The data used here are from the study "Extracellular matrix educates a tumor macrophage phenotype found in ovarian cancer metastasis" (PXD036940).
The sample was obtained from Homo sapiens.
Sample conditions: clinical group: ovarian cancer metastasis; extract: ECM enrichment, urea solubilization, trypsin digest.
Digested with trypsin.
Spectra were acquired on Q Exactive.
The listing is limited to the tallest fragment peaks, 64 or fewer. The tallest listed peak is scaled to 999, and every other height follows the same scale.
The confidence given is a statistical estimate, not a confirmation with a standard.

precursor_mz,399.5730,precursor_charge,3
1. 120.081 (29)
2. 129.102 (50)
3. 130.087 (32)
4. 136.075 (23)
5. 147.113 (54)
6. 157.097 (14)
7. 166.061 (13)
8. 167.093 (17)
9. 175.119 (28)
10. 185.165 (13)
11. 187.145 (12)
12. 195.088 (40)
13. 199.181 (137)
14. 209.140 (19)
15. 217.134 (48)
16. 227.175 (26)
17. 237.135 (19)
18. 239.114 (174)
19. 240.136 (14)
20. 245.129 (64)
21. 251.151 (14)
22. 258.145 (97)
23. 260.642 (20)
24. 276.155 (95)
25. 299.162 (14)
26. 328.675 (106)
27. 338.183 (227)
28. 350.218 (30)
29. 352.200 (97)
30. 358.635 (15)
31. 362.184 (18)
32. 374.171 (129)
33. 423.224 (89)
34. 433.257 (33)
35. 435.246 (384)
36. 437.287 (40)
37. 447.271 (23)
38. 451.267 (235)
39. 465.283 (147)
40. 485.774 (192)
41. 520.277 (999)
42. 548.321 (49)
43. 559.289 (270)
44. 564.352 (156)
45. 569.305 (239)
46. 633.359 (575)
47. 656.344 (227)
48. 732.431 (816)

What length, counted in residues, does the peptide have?
The peptide has 10 residues.

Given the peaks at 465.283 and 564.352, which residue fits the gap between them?
The gap is 99.069, which matches valine (V), residue mass 99.068.

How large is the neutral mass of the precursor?
Computed: 1195.697 Da. Method: (m/z − 1.00728) × 3.

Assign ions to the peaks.
147.113 y1; 276.155 y2; 423.224 y3; 520.277 y4; 260.642 y4 2+; 633.359 y5; 732.431 y6; 435.246 y7 2+; 485.774 y8 2+; 227.175 b2; 465.283 b4; 564.352 b5; 129.102 y1-H2O; 130.087 y1-NH3; 258.145 y2-H2O; 447.271 b4-H2O; 199.181 a2; 437.287 a4; 209.140 int(HV-CO); 217.134 int(PF-CO); 237.135 int(HV); 239.114 int(TH); 245.129 int(PF); 338.183 int(THV); 350.218 int(HVL); 352.200 int(ITH); 374.171 int(PFE); 451.267 int(ITHV); 120.081 imm. F

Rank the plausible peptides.
LITHVLPFEK (very high, 99%)

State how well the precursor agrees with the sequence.
By calculation the m/z is 399.5728, which means an error of +0.6 ppm.

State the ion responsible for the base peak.
mz=520.277; ion=y4; description=the last 4 residues (PFEK), charge 1+